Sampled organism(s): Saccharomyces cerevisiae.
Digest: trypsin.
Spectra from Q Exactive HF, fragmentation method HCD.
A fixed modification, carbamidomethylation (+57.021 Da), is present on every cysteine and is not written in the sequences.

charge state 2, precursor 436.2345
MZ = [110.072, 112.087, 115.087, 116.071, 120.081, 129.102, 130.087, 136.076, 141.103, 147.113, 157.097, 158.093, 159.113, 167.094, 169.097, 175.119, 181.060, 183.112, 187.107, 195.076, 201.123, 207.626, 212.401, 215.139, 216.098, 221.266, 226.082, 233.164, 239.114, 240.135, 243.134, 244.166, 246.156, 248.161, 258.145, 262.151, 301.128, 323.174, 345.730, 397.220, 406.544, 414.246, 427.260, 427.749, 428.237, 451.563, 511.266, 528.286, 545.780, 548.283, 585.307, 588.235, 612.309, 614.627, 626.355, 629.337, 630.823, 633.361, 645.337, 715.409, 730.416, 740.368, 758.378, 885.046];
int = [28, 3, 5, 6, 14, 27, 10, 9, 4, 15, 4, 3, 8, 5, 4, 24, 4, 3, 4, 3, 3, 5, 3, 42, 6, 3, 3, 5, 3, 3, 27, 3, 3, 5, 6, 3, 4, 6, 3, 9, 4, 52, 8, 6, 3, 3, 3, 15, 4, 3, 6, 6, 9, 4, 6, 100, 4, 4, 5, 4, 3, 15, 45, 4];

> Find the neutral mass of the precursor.
First m/z − 1.00728, then × 2: 870.454 Da.

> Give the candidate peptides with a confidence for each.
1. IETNPAAR: 99%

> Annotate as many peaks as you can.
175.119 (y1), 246.156 (y2), 414.246 (y4), 207.626 (y4^2+), 528.286 (y5), 629.337 (y6), 758.378 (y7), 243.134 (b2), 158.093 (y1-NH3), 397.220 (y4-NH3), 511.266 (y5-NH3), 612.309 (y6-NH3), 740.368 (y7-H2O), 215.139 (a2), 141.103 (PA-CO internal), 169.097 (PA internal), 216.098 (TN internal), 240.135 (PAA internal), 112.087 (Imm-R-NH3)

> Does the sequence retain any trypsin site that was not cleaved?
It has none.

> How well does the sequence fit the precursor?
With a calculated m/z of 436.2352, the error comes to -1.7 ppm.

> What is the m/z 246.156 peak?
The peak at m/z 246.156 is the ion y2, which here means the last 2 residues (AR), charge 1+.

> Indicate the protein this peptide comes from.
Phenylalanine--tRNA ligase alpha subunit (FRS2, P15625), residues 489 to 496.